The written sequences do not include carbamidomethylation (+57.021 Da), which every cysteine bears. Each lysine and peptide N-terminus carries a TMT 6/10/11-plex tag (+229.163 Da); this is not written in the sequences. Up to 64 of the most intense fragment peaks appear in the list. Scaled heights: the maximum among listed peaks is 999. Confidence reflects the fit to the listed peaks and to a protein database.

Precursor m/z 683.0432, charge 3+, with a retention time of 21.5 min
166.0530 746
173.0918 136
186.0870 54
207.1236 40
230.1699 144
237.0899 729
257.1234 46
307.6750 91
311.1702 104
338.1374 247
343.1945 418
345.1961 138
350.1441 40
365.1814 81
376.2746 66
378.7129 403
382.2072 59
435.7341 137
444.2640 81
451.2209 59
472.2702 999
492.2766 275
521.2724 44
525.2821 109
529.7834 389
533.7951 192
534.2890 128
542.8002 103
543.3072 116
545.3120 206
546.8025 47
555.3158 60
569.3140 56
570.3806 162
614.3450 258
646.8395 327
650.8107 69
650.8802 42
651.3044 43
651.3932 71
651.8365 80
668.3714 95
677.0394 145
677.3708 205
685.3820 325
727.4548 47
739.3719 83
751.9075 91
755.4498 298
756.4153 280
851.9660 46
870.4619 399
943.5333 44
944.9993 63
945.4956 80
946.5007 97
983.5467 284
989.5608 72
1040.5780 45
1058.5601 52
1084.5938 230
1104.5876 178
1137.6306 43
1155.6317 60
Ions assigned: y1 at 376.2746; y3 at 570.3806; y6 at 943.5333; y6 2+ at 472.2702; y7 at 1058.5601; y7 2+ at 529.7834; y9 2+ at 646.8395; y11 2+ at 751.9075; y13 2+ at 851.9660; b1 at 345.1961; b2 at 444.2640; b3 at 545.3120; b5 at 755.4498; b7 at 989.5608; b8 at 1104.5876; b11 2+ at 739.3719; y7-NH3 2+ at 521.2724; a5 at 727.4548; p-H2O 3+ at 677.0394; p-NH3 3+ at 677.3708; PHN(+0.98) internal at 350.1441; intact tag at 230.1699
Suggested sequence: DVTPIPHN(+0.98)GCRPPK
Probability correct: 99%
Molecular formula: C84[13C]8H149N23[15N]2O25S | Calculated monoisotopic mass: 2046.1086 Da | Bond coverage: 8 of 13 | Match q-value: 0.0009 | Protein: Small ribosomal subunit protein uS11 (rpsK, A0A6P1ZCP9) | Residues: 112-125 | Protein's organism: Oceanidesulfovibrio marinus | Neutral mass: 2046.108 Da | Residues whose order the peaks leave open: P4-I5, P6-H7, G9-R11

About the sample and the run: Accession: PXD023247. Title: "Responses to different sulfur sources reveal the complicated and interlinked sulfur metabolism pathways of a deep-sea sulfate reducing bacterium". The origin of the sample is Oceanidesulfovibrio marinus. Sample details: run type: fraction series; strain: CS1; material: cells. Digestion protease: trypsin. Run on Q Exactive Plus, fragmented with HCD.